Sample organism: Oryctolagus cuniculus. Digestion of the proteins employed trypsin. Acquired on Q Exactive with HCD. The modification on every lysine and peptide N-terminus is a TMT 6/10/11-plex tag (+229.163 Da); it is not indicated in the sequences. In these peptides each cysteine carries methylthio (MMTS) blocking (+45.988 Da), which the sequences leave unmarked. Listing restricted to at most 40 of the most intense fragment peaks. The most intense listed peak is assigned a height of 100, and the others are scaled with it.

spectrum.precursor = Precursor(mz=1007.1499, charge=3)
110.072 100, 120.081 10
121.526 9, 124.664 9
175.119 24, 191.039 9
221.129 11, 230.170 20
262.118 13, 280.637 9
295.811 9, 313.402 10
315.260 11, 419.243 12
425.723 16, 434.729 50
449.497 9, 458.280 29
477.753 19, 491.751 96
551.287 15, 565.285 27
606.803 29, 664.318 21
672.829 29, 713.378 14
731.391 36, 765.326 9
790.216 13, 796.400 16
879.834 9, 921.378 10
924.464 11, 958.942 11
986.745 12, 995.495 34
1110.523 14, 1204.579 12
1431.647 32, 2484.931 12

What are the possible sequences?
LDWSHNFTNMLGYTDAQFTELMR [confident, 99%]

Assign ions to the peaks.
- Imm-H, 110.072
- Imm-F, 120.081
- y_1, 175.119
- tag ion, 230.170
- int NF, 262.118
- a_1, 315.260
- y_3, 419.243
- b_5-18(2+), 425.723
- b_5(2+), 434.729
- b_2, 458.280
- b_6(2+), 491.751
- b_7(2+), 565.285
- b_8-18(2+), 606.803
- b_9-17(2+), 664.318
- b_9(2+), 672.829
- b_4-18, 713.378
- b_4, 731.391
- y_6, 796.400
- y_7, 924.464
- y_8, 995.495
- y_9, 1110.523
- y_12, 1431.647

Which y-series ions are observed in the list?
y1, y3, y6, y7, y8, y9 and y12.

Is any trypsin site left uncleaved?
None present.

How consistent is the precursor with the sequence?
We calculate m/z 1007.1475, so the error is +2.4 ppm.